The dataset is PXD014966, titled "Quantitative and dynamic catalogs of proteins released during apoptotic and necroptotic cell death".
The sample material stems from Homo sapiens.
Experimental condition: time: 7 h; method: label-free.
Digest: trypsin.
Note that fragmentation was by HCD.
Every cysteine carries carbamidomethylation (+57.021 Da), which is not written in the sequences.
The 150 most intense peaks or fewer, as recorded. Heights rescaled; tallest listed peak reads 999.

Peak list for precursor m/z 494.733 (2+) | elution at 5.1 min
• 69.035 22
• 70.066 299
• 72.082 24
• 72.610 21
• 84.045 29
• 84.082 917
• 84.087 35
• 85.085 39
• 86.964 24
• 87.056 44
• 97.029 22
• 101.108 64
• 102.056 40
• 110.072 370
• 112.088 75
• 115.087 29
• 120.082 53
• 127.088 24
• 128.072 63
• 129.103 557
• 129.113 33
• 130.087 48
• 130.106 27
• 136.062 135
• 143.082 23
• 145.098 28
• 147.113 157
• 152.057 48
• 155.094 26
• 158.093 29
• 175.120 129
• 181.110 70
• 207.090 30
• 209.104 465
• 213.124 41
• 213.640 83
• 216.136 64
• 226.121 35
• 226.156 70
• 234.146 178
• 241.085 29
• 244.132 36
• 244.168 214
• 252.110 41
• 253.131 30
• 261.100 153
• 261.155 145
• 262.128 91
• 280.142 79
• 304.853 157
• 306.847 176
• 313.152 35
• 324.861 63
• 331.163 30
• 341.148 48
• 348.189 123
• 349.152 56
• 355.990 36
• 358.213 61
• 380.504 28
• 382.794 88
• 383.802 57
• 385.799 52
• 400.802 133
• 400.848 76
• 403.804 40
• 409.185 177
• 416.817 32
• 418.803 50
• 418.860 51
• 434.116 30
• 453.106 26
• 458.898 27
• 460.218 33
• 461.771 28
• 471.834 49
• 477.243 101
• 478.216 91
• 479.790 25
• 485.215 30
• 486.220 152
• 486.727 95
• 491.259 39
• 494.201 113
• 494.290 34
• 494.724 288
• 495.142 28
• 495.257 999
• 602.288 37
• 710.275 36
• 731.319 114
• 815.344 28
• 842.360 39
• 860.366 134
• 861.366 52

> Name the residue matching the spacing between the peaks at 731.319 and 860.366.
The gap amounts to 129.047; the matching residue is glutamate (E) at residue mass 129.043.

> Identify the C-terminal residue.
Lysine [K].

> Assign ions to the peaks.
y1 (147.113), y2 (244.168), y3 (358.213), y5 (602.288), y6 (731.319), y7 (860.366), b7 (842.360), y1-H2O (129.103), y1-NH3 (130.087), y2-H2O (226.156), a1 (101.108), precursor-NH3++ (486.220), P immonium (70.066), E-H2O immonium (84.045), K-NH3 immonium (84.082), N immonium (87.056), E immonium (102.056), K-NH3 immonium isotope (85.085), y1-H2O isotope (130.106), y7 isotope (861.366)

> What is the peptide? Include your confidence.
KEEEDNPK
Assignment confidence: almost certain, 99%

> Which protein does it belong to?
Cleavage and polyadenylation specificity factor subunit 1 (CPSF1, Q10570), residues 544 to 551.

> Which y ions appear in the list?
y1, y2, y3, y5, y6 and y7.

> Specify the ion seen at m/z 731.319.
Peak m/z 731.319 -> y6: the last 6 residues (EEDNPK), charge 1+.

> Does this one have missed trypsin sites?
1, namely after K1.